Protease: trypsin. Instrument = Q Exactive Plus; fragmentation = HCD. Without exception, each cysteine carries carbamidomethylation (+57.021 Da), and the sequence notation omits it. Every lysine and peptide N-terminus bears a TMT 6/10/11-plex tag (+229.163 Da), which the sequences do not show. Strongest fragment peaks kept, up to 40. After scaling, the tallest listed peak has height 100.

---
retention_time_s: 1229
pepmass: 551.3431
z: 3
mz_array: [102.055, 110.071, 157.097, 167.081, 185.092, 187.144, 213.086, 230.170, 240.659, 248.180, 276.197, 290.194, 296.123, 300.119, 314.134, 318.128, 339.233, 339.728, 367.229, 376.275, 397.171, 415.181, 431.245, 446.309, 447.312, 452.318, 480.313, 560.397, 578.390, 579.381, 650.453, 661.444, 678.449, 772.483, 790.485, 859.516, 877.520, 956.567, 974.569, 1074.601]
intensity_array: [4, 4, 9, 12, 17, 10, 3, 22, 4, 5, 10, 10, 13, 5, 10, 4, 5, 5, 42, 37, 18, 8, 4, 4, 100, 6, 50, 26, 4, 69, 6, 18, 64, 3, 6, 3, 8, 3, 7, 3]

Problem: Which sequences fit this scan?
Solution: HIVVPSETIAK
ID confidence: 99%
Alternatives: n/a

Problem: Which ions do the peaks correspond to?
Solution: immonium E = 102.055 | immonium H = 110.071 | int(PS-CO) = 157.097 | int(PS-H2O) = 167.081 | int(PS) = 185.092 | cleaved tag = 230.170 | b2^2+ = 240.659 | b3^2+ = 290.194 | int(PSE-H2O) = 296.123 | int(SET-H2O) = 300.119 | int(PSE) = 314.134 | int(SET) = 318.128 | a1 = 339.233 | b4^2+ = 339.728 | b1 = 367.229 | y1 = 376.275 | int(PSET) = 415.181 | y2 = 447.312 | a2 = 452.318 | b2 = 480.313 | y3 = 560.397 | b3 = 579.381 | a4 = 650.453 | y4 = 661.444 | b4 = 678.449 | y5-H2O = 772.483 | y5 = 790.485 | y6 = 877.520 | y7-H2O = 956.567 | y7 = 974.569

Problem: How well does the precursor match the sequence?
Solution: The calculated m/z is 551.3431, so the error is 0.0 ppm.

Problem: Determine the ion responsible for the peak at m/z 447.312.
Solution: The peak at m/z 447.312 is the ion y2, which here means the last 2 residues (AK), charge 1+.